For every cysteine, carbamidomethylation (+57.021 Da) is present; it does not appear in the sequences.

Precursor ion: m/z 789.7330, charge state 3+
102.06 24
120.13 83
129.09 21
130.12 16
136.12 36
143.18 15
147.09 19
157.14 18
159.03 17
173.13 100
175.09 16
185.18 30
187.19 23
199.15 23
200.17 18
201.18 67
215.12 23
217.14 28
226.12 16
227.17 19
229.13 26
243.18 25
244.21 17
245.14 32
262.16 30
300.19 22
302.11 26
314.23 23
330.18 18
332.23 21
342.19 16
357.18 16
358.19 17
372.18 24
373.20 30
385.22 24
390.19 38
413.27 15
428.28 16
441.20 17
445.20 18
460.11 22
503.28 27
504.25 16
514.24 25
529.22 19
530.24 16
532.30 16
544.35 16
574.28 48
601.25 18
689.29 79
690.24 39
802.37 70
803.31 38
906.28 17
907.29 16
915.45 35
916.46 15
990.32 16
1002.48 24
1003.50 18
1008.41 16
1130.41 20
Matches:
1) TVTTFSELELDESLLDALQDK	99%
Molecular formula: C103H167N23O40 | Calculated mass: 2366.1741 Da | Precursor mass error: +1.3 ppm | Intensity explained: 50% | Bonds covered: 12 of 20
Peaks accounted for:
120.13: immonium F
129.09: y1-H2O
147.09: y1
173.13: a2
201.18: b2
262.16: y2
302.11: b3
372.18: y3-H2O
385.22: b4-H2O
390.19: y3
503.28: y4
532.30: b5-H2O
574.28: y5
689.29: y6
690.24: y6 isotope
802.37: y7
803.31: y7 isotope
915.45: y8
916.46: y8 isotope
1002.48: y9
1003.50: y9 isotope
1008.41: b9

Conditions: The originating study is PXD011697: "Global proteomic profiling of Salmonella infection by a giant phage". Source organism: Salmonella phage SPN3US. The proteins underwent trypsin digestion. Instrument: Orbitrap Fusion Lumos. Fragment masses are of low resolution, good to about 0.5 m/z.